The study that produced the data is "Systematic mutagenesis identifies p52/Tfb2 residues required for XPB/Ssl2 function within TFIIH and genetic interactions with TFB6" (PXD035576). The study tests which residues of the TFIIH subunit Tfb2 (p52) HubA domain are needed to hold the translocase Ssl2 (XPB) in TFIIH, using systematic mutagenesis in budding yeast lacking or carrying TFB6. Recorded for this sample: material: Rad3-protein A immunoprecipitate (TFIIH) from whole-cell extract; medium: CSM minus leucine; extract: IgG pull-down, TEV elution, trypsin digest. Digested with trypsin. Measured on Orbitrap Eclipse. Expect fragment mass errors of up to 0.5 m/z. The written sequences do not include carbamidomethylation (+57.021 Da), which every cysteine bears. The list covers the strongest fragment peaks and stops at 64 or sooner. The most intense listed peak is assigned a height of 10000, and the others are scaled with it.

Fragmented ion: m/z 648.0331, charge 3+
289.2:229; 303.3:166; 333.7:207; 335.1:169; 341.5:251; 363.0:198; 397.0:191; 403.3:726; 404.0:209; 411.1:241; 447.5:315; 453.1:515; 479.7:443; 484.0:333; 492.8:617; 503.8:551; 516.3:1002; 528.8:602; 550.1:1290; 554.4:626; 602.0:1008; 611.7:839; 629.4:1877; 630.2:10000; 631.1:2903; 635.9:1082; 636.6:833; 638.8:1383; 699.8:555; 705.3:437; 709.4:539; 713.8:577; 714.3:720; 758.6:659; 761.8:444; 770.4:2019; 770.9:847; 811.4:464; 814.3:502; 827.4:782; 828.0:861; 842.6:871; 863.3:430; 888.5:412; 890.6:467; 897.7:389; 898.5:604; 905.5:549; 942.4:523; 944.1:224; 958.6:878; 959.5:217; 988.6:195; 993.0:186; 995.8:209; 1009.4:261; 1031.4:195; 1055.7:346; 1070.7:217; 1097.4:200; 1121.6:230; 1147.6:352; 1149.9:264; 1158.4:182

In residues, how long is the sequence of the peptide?
Its length is 18 residues.

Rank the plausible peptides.
NIKTIAETLAEELINAAK
Assignment confidence: 99%

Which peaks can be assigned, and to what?
y3 289.2, y4 403.3, y9²⁺ 479.7, b9²⁺ 492.8, y5 516.3, y6 629.4, b13²⁺ 713.8, b7 or b14²⁺ 770.4, b15²⁺ 827.4, b17²⁺ 898.5, y9 958.6, y9+i 959.5, b10 1055.7

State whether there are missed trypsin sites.
1, namely after K3.

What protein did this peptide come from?
Small ribosomal subunit protein uS7 (RPS5, P26783), residues 186 to 203.

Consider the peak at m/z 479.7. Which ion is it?
The peak at m/z 479.7 is y9²⁺: the last 9 residues (AEELINAAK), charge 2+.

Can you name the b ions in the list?
b9, b10, b13, b15 and b17.